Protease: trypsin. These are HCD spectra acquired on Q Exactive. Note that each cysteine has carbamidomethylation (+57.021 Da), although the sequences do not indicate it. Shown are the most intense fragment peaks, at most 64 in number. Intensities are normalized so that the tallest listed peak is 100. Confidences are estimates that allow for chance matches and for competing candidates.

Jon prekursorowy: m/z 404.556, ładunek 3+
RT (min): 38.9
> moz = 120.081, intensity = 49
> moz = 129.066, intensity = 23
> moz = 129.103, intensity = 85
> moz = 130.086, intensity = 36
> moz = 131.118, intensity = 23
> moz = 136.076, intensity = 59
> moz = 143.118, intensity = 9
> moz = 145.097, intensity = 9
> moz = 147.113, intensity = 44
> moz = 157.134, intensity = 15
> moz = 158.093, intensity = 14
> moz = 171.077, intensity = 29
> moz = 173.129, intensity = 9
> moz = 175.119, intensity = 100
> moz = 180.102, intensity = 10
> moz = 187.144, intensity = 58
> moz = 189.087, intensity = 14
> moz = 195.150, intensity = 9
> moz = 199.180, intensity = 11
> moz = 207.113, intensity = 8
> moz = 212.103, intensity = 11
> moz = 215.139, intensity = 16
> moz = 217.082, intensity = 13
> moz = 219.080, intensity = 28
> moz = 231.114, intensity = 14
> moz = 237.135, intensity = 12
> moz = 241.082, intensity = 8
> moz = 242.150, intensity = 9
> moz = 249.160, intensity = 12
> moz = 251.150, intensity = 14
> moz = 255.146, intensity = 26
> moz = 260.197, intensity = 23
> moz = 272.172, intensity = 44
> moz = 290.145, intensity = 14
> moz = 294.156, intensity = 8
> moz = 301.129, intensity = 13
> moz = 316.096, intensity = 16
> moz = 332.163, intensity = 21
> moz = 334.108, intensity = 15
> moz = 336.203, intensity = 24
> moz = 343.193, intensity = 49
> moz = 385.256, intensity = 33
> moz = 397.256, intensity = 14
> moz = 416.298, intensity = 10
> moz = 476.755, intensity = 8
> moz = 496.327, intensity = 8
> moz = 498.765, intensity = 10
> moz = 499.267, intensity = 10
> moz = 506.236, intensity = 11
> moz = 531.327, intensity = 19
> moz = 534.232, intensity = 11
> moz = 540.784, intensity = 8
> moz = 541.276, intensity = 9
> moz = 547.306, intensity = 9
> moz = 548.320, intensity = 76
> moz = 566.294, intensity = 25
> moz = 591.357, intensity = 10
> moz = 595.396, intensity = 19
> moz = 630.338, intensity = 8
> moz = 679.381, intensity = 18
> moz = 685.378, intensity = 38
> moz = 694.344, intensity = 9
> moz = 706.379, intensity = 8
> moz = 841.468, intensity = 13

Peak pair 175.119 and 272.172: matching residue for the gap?
Gap of 97.053 observed, consistent with residue mass 97.053 for proline (P).

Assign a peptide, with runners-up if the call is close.
LQEGVHYIPR, probability 0.99

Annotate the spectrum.
| m/z | ion |
|---|---|
| 136.076 | imm(Y) |
| 158.093 | y(1)-17 |
| 175.119 | y(1) |
| 242.150 | b(2) |
| 255.146 | y(2)-17 |
| 272.172 | y(2) |
| 294.156 | int. GVH |
| 343.193 | y(5)^2+ |
| 385.256 | y(3) |
| 476.755 | y(8)-18^2+ |
| 540.784 | y(9)-18^2+ |
| 541.276 | y(9)-17^2+ |
| 548.320 | y(4) |
| 685.378 | y(5) |
| 841.468 | y(7) |

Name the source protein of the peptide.
Fe-hydrogenase large subunit family protein (TDE_1277, Q73N78), residues 28 to 37.

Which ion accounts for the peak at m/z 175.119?
At m/z 175.119: y(1), corresponding to the last residue (R), charge 1+.